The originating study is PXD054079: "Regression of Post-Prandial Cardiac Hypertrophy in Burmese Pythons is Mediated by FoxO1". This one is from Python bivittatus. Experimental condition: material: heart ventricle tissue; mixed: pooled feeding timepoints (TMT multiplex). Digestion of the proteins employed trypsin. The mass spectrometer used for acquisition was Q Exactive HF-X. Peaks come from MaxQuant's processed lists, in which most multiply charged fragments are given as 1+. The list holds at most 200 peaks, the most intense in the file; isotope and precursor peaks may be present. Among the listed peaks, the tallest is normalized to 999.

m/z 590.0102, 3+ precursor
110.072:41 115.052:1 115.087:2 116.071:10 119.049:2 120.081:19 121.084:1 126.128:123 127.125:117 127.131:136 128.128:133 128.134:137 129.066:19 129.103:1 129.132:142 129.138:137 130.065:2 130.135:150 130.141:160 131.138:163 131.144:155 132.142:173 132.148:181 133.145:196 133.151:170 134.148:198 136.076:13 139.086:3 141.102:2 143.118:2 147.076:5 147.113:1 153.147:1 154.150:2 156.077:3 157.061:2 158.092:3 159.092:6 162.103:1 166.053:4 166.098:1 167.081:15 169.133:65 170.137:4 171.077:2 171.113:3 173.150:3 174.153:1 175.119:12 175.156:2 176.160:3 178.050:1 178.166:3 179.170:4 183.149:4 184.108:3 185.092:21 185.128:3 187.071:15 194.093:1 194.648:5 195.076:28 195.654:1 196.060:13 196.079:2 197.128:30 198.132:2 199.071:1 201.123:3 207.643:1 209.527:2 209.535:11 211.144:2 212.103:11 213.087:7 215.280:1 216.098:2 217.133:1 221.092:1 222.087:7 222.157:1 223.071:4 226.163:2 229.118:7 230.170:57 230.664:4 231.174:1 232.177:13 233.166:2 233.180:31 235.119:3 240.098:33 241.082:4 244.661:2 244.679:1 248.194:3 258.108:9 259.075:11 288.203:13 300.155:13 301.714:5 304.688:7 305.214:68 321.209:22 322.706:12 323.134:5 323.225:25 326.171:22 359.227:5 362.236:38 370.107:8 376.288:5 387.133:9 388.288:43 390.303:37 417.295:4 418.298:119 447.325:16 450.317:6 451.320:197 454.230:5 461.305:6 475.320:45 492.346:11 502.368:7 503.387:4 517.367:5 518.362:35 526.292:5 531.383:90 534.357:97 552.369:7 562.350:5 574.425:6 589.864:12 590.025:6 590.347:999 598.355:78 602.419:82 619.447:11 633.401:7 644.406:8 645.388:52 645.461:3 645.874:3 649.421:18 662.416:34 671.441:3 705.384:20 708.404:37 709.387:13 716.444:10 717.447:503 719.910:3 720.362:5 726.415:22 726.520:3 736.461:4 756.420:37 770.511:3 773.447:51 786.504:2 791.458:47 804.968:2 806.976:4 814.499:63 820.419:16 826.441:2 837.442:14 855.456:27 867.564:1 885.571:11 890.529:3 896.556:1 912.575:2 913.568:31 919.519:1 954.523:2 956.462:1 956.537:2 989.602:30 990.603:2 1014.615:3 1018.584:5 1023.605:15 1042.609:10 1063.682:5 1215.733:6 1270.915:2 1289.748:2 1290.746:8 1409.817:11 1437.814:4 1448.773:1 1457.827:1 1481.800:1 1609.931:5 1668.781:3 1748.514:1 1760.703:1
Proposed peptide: [TMTpro]-ILADPVEQM[Oxidation]K[TMTpro]
Estimated confidence: confident
Mods: a TMTpro tag on the N-terminus, oxidation on M9 and a TMTpro tag on K10 | Chemical formula: C66[13C]14H136N14[15N]4O23S | Error: -0.6 ppm | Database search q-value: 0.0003 | Protein match: Reticulon (RTN1, A0A9F2WD47) | Species: Python bivittatus | Order not shown by the fragments: none
Peak assignments: 126.128 -> tag reporter; 127.125 -> tag reporter; 127.131 -> tag reporter; 128.128 -> tag reporter; 128.134 -> tag reporter; 129.132 -> tag reporter; 129.138 -> tag reporter; 130.135 -> tag reporter; 130.141 -> tag reporter; 131.138 -> tag reporter; 131.144 -> tag reporter; 132.142 -> tag reporter; 132.148 -> tag reporter; 133.145 -> tag reporter; 133.151 -> tag reporter; 134.148 -> tag reporter; 169.133 -> internal-PV-CO; 170.137 -> internal-PV-CO iso1; 185.092 -> internal-DP-CO; 185.128 -> internal-LA; 187.071 -> internal-AD; 197.128 -> internal-PV; 198.132 -> internal-PV iso1; 201.123 -> internal-VE-CO; 213.087 -> internal-DP; 226.163 -> y1++; 229.118 -> internal-VE; 240.098 -> internal-EQ-H2O; 258.108 -> internal-EQ; 300.155 -> internal-LAD; 305.214 -> tag ion; 326.171 -> internal-PVE; 390.303 -> a1; 418.298 -> b1; 451.320 -> y1; 454.230 -> internal-PVEQ; 503.387 -> a2; 526.292 -> y6++; 531.383 -> b2; 534.357 -> y2-CH4SO; 574.425 -> a3; 598.355 -> y2; 602.419 -> b3; 662.416 -> y3-CH4SO; 708.404 -> y3-H2O; 709.387 -> y3-NH3; 717.447 -> b4; 726.415 -> y3; 786.504 -> a5; 791.458 -> y4-CH4SO; 814.499 -> b5; 837.442 -> y4-H2O; 855.456 -> y4; 885.571 -> a6; 890.529 -> y5-CH4SO; 913.568 -> b6; 954.523 -> y5; 1014.615 -> a7; 1042.609 -> b7